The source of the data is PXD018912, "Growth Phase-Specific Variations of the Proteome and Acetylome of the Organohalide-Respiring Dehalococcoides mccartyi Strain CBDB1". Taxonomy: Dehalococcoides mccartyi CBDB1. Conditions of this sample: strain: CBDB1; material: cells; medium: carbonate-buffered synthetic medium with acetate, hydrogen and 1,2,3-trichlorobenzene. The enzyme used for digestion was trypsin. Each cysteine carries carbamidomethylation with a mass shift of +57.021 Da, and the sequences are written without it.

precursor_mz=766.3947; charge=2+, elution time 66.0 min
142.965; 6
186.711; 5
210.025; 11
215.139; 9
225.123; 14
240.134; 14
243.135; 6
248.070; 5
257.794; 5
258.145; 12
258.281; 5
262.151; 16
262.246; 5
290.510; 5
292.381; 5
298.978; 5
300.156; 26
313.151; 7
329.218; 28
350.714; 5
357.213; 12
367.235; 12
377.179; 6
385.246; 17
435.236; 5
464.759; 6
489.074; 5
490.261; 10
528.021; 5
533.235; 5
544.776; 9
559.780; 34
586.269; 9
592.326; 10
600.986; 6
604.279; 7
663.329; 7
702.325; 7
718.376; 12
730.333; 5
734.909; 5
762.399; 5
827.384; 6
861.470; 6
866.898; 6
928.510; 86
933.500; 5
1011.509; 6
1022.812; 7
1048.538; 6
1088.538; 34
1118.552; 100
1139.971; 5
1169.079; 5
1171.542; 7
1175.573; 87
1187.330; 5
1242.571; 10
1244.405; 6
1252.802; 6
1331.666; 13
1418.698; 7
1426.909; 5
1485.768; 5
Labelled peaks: 1175.573 is y10; 928.510 is y8; 1088.538 is y9; 329.218 is a4; 262.151 is y2; 240.134 is b3-18; 1331.666 is y12; 258.145 is b3; 357.213 is b4; 718.376 is y6; 490.261 is y4; 544.776 is y9^2; 586.269 is b6-18; 604.279 is b6; 1418.698 is y13; 464.759 is y8^2; 377.179 is y3; 248.070 is int SC
First choice: ISGVSCPIEVIDSR
Confidence: tentative, 50%
Next best: LSGVSCPIEVIDSR (tentative, 50%)
Mass alone cannot separate the I and L versions.
Apparently also in the isolation window: ELGIPCVVGTGEATK/2 at m/z 765.90, with 243.135 is b2; 300.156 is b3; 663.329 is y7; 762.399 is y8; 861.470 is y9; 1118.552 is y11